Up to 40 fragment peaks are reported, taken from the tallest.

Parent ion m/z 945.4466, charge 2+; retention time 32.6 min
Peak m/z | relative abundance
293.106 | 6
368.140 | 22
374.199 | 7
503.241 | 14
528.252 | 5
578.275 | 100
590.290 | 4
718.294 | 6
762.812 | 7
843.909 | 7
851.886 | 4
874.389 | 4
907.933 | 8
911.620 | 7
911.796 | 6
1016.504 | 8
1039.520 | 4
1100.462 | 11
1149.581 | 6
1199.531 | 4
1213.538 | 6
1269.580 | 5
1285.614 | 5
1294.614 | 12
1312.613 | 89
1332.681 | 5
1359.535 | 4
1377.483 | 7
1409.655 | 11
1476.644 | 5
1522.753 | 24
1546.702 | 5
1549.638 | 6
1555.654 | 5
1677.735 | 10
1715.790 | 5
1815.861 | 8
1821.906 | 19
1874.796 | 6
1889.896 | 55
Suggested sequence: IVMDSGDGVTHTVPIYEG (secure, 99%)
Elemental formula: C82H128N20O29S
Mass error: -4.8 ppm
Explained intensity: 74%
Backbone bonds with an ion: 9 of 17
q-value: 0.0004
Annotated peaks:
mz,ion
293.11,internal-YE
368.14,y3
374.20,internal-PIY
503.24,internal-PIYE
528.25,b5-H2O
578.28,y5
718.29,b7
874.39,b9
907.93,b17(2+)
1016.50,y9
1213.54,b12
1269.58,y12-H2O
1294.61,b13-H2O
1312.61,b13
1409.66,b14
1522.75,b15
1546.70,y15
1677.74,y16
1889.90,precursor

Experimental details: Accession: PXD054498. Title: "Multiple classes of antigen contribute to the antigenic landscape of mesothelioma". Organism of origin: Homo sapiens. The sample: material: pleural effusion cells; clinical group: epithelioid malignant pleural mesothelioma; extract: HLA class I peptides (W6/32 immunoprecipitation). Undigested sample; no protease applied. Spectra were acquired on Bruker Daltonics timsTOF series.